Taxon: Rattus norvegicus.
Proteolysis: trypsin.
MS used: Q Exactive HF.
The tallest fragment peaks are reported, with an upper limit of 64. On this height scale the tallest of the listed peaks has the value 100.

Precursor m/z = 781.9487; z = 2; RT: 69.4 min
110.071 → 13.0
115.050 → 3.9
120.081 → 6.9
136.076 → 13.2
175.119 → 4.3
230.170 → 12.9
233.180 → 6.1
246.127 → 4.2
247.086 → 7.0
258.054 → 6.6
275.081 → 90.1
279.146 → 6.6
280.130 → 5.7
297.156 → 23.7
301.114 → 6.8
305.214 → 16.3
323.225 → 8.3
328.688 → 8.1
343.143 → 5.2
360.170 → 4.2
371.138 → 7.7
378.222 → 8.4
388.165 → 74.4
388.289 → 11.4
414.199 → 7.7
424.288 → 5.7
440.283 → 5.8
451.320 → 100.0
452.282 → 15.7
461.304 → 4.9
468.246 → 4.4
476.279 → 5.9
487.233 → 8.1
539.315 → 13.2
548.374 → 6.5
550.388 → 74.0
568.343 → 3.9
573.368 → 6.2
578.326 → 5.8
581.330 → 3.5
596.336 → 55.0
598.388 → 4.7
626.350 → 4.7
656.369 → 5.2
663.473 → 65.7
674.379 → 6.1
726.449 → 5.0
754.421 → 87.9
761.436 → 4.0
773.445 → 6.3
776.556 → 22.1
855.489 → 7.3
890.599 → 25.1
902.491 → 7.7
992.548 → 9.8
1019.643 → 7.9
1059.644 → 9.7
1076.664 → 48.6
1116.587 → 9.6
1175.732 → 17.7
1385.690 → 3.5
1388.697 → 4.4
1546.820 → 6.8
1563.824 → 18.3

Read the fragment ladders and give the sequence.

From precursor m/z 781.9487 and charge 2+, the neutral mass comes to 1561.883 Da.

Take water plus a proton (19.018) as the start and read the y series from the C-terminus:
y1 451.320: +432.302 = K(+304.21)
y2 550.388: +99.068 = V
y3 663.473: +113.085 = L/I
y4 776.556: +113.083 = L/I
y5 890.599: +114.043 = N
y6 1019.643: +129.044 = E
y7 1076.664: +57.021 = G
y8 1175.732: +99.068 = V
From the last y ion to the intact peptide (MH+): 387.16 = unidentified residues

b series, reading in from the N-terminus, initial value a proton (1.007):
b2 275.081: +274.074 = possibly C(+57.02) + N
b3 388.165: +113.084 = L/I
b4 487.233: +99.068 = V

Sequence with mass gaps: [gap 274.074]LVGENLLVK(+304.21). Leu and Ile weigh the same, so both are written L.

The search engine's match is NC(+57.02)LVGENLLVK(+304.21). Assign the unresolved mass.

274.074 Da is NC(+57.02), whose residues add up to 274.074.
The peptide's calculated mass is 1561.882 Da.

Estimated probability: 0.99
Marked peaks: 247.086 = a2, 258.054 = b2-NH3, 275.081 = b2, 301.114 = int GEN, 305.214 = cleaved tag, 360.170 = a3, 371.138 = b3-NH3, 388.165 = b3, 414.199 = int GENL, 440.283 = int NLLV, 451.320 = y1, 487.233 = b4, 550.388 = y2, 663.473 = y3, 776.556 = y4, 890.599 = y5, 1019.643 = y6, 1059.644 = y7-NH3, 1076.664 = y7, 1175.732 = y8